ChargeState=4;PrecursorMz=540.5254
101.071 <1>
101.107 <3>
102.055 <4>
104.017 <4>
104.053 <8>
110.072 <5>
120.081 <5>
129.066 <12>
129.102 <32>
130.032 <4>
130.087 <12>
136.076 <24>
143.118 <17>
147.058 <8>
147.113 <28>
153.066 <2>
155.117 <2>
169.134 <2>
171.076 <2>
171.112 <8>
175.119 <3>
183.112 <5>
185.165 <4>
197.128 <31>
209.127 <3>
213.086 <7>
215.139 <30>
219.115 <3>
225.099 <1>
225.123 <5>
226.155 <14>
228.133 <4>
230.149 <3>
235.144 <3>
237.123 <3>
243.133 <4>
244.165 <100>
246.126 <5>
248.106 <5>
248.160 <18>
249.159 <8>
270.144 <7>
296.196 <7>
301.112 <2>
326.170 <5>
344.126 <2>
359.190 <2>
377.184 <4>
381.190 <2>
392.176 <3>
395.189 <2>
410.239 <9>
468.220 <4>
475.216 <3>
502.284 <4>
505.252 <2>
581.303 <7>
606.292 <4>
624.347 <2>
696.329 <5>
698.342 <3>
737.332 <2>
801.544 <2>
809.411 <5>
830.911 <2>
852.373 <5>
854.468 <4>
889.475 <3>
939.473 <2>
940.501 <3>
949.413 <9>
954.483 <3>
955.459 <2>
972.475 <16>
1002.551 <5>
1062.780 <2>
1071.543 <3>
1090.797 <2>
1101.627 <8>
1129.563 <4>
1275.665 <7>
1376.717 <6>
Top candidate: LGINGENM(ox)VYLDLSHKDPK
Match confidence: probable, 90%
Other contenders: none
Mods: oxidation on M8
Chemical formula: C94H151N25O31S
Matched intensity: 45%
Backbone bonds with an ion: 7 of 18
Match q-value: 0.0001
Order not shown by the fragments: L1-G2, I3-N7, M8-L11, D12-S14, H15-K16
Annotation: {"101.107": "immonium K", "102.055": "immonium E", "104.053": "immonium M", "110.072": "immonium H", "129.102": "y1-H2O", "130.087": "y1-NH3", "136.076": "immonium Y", "143.118": "a2", "147.113": "y1", "171.112": "b2", "226.155": "y2-H2O", "235.144": "y4-H2O^2+", "244.165": "y2", "301.112": "NGE internal", "359.190": "y3", "381.190": "HKD internal", "468.220": "SHKD internal", "624.347": "y5", "698.342": "b7", "939.473": "y8"}

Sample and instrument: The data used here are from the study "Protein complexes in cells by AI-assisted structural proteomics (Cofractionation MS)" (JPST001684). Sample origin: Bacillus subtilis subsp. subtilis str. 168. Experimental condition: strain: 168. Digestion of the proteins employed trypsin. The experiment used Q Exactive as its mass spectrometer.